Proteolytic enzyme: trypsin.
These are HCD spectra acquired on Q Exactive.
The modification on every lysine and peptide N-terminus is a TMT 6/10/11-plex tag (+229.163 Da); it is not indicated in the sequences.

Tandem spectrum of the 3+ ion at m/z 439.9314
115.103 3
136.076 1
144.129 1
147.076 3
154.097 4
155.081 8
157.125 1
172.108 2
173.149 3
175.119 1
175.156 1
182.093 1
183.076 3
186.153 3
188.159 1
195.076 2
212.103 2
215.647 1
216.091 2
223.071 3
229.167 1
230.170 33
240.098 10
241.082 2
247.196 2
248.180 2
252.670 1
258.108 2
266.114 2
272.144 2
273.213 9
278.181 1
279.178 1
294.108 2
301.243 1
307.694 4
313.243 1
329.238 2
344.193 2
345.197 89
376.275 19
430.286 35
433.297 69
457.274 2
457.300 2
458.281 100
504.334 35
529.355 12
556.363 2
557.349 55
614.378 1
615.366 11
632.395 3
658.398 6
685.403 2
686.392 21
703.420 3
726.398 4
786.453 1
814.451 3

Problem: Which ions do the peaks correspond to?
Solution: 230.170 whole tag, 240.098 int. EQ-H2O, 252.670 y_3(2+), 258.108 int. EQ, 345.197 b_1, 376.275 y_1, 430.286 a_2, 433.297 y_2, 458.281 b_2, 504.334 y_3, 529.355 a_3, 557.349 b_3, 614.378 y_4-H2O, 615.366 y_4-NH3, 632.395 y_4, 658.398 a_4, 686.392 b_4, 786.453 a_5, 814.451 b_5

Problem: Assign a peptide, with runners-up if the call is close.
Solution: DLVEQAGK
Conf.: 99%
Also possible: none

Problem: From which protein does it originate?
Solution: Chaperone protein ClpB1 (KIW84_041583, A0A9D4XD03, Pisum sativum), residues 170 to 177 (shared; other genes: 2).